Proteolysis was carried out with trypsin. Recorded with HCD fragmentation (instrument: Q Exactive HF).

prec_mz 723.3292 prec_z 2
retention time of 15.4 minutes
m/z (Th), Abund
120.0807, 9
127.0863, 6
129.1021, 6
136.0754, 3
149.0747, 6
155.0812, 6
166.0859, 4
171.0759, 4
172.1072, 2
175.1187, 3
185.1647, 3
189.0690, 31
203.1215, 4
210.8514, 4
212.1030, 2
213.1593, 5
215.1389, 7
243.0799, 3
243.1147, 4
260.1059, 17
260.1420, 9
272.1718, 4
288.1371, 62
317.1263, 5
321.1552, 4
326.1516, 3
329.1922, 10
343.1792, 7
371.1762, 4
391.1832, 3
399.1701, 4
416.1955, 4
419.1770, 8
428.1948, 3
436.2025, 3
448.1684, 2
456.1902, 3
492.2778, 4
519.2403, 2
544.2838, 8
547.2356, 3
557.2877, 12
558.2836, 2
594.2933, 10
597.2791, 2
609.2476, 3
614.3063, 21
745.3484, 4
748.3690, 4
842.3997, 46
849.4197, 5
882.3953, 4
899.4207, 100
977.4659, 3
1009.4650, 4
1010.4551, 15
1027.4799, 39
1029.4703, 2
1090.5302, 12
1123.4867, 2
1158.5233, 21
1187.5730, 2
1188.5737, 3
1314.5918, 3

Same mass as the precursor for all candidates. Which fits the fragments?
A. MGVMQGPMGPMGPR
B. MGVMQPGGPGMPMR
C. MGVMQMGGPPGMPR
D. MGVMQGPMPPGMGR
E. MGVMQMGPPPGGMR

Choice A, MGVMQGPMGPMGPR.

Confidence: near certain
Peak identities:
127.0863	internal GP-CO
155.0812	internal GP
175.1187	y1
189.0690	b2
260.1059	internal MQ
260.1420	a3
272.1718	y2
288.1371	b3
317.1263	internal MQG
329.1922	y3
391.1832	a4
416.1955	internal GVMQ
419.1770	b4
519.2403	a5
547.2356	b5
557.2877	y5
558.2836	y5 13C
597.2791	y6-NH3
614.3063	y6
745.3484	y7
842.3997	y8
882.3953	y9-NH3
899.4207	y9
1010.4551	y10-NH3
1027.4799	y10
1158.5233	y11